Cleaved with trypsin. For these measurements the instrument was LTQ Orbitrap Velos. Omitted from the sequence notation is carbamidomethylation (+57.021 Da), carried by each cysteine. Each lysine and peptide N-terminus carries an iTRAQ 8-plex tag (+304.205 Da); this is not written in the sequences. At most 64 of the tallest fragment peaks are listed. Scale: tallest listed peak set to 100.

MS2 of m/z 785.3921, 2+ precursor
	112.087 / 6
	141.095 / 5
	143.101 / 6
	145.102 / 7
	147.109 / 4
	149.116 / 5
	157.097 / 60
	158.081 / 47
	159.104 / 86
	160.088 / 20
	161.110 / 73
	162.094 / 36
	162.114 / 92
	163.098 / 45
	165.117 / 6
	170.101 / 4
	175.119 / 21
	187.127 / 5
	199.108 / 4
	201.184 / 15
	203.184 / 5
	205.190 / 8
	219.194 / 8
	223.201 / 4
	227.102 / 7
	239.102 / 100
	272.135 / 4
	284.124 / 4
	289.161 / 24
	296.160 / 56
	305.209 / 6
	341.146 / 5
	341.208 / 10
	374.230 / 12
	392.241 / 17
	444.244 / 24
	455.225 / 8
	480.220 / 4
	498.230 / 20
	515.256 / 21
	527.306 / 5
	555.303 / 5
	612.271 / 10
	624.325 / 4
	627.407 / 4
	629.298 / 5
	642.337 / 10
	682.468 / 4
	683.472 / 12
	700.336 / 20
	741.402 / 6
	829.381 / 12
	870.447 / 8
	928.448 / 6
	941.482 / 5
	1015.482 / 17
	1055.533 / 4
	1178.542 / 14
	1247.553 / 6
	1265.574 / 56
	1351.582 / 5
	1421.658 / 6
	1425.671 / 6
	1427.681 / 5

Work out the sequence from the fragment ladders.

Given a precursor m/z of 785.3921 and a charge of 2+, the neutral mass equals 1568.770 Da.

y series, read from the C-terminus, starting from water plus a proton (19.018):
y1 175.119: +156.101 = R
y(n) 289.161: +114.042 = possibly N, or G + G
y(n) 515.256: +226.095 = a gap (could be E + P, in either order)
y(n) 629.298: +114.042 = N
y(n) 700.336: +71.038 = A
y(n) 829.381: +129.045 = possibly E
y(n) 928.448: +99.067 = V
y(n) 1015.482: +87.034 = S
y(n) 1178.542: +163.060 = Y
Step from the last y ion to MH+: 391.23 = S with the terminal +304.21

b-ion series, N-terminus onward, starting at 1.007 (a proton):
b1 392.241: +391.234 = S with the terminal +304.21
b2 555.303: +163.062 = Y
b3 642.337: +87.034 = S
b4 741.402: +99.065 = V
b5 870.447: +129.045 = possibly E
b6 941.482: +71.035 = A
b7 1055.533: +114.051 = N

Result: SYSV{129.045}AN{226.095}{114.042}R, incomplete where a mass is shown.

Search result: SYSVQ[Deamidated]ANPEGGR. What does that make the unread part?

Q[Deamidated] weighs 129.043, for the gap of 129.045.
PE weighs 226.095, for the gap of 226.095.
GG weighs 114.043, for the gap of 114.042.
Calculated mass 1568.774 Da; observed 1568.770 Da.

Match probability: 0.99
What each peak is:
- 289.161: y3
- 515.256: y5
- 175.119: y1
- 700.336: y7
- 498.230: y5-17
- 392.241: b1
- 1015.482: y10
- 1178.542: y11
- 829.381: y8
- 612.271: y6-17
- 642.337: b3
- 870.447: b5
- 928.448: y9
- 741.402: b4
- 305.209: cleaved tag
- 112.087: imm R-17
- 527.306: a2
- 629.298: y6
- 555.303: b2
- 941.482: b6
- 341.146: internal NPE
- 272.135: y3-17
- 284.124: internal PEG
- 1055.533: b7
- 624.325: b3-18